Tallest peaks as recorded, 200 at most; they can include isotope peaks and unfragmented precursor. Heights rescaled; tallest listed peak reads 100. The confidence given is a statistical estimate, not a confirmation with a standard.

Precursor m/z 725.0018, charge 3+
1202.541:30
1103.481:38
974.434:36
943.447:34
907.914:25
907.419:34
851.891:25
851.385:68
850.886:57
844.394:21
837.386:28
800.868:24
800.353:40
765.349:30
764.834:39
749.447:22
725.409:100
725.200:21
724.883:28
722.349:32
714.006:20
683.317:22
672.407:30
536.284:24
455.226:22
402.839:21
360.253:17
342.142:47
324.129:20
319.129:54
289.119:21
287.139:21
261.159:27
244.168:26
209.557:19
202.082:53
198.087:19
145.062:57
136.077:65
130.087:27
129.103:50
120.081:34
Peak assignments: immonium F = 120.081; y1-H2O = 129.103; y1-NH3 = 130.087; immonium Y = 136.077; b2 = 145.062; b3 = 202.082; y2 = 261.159; b4 = 289.119; HDA internal = 324.129; b5-H2O = 342.142; b6-H2O = 455.226; y4 = 536.284; y11^2 = 683.317; y6 = 722.349; y12^2 = 764.834; y13^2 = 800.353; y7 = 837.386; y14^2 = 850.886; y14^2 iso1 = 851.385; y14^2 iso2 = 851.891; y15^2 = 907.419; y15^2 iso1 = 907.914; y8 = 974.434; y9 = 1103.481; y10 = 1202.541
First choice: SGGSALTAYYVEHDADFQNK (prob. 99%)
PTMs: none
Chemical formula: C95H137N25O34
Calculated mass: 2171.9760 Da
Bond coverage: 15 of 19
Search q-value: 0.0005
Protein match: SspA (sspA, C5H8J4)
Order taken from the database: S1-G2, A15-D16, F17-Q18, N19-K20

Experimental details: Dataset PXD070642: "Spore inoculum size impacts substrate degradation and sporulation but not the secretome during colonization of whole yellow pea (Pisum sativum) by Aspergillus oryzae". The study covers Lathyrus oleraceus and Aspergillus oryzae RIB40. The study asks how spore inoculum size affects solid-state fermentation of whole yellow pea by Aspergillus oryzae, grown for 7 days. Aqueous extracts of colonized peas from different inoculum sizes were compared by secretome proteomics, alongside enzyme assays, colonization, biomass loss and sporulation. Aqueous extracts of colonized peas; SDC lysis, TCEP/CAA reduction-alkylation, Lys-C/trypsin digestion, C18 cleanup; nanoLC C18 85 min gradient, Orbitrap Exploris 480 DDA HCD, technical triplicates. The protease here was trypsin. Measurements were performed with Orbitrap Exploris 480 as the instrument.